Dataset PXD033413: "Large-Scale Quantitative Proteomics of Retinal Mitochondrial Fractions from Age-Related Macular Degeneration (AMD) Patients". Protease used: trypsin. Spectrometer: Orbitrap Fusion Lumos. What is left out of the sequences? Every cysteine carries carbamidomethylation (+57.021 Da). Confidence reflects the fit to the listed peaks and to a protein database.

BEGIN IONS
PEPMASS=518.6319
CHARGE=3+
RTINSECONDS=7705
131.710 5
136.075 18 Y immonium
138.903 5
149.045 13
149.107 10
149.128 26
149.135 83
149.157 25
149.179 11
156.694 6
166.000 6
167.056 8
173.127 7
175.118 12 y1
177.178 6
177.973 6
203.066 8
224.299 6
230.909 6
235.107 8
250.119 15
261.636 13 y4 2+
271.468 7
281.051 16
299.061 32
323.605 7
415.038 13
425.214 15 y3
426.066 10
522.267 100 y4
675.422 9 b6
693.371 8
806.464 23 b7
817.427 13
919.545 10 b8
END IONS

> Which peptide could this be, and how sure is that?
TPHLLLMLLPSYR
Assignment confidence: 0.99